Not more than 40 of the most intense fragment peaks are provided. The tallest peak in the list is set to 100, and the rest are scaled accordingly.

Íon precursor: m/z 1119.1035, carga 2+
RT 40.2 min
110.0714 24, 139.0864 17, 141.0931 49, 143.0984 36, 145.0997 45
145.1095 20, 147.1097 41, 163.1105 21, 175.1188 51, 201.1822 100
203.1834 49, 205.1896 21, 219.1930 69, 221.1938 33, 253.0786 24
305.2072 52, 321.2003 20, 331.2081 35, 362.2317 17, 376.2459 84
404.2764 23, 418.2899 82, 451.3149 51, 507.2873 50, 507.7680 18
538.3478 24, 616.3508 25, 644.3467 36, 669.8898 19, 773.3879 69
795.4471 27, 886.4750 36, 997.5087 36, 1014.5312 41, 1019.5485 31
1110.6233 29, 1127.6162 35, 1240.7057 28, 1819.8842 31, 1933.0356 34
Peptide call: [iTRAQ8plex]-AMHEIQLISDEQSK[iTRAQ8plex], 0.99
Molecular formula: C82[13C]14H161N25[15N]2O31S
Intensity explained: 37%
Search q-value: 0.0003
Ions assigned: 110.0714 -> immonium H, 376.2459 -> b1, 451.3149 -> y1, 507.2873 -> b2, 538.3478 -> y2, 616.3508 -> a3, 644.3467 -> b3, 773.3879 -> b4, 795.4471 -> y4, 886.4750 -> b5, 997.5087 -> y6, 1014.5312 -> b6, 1127.6162 -> b7, 1240.7057 -> b8

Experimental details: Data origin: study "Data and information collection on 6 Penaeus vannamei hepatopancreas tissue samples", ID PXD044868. Sample species: Penaeus vannamei. The sample: material: hepatopancreas; treatment: white spot syndrome virus infection; time: 12 h post infection. Digestion protease: trypsin. Acquired on Q Exactive HF.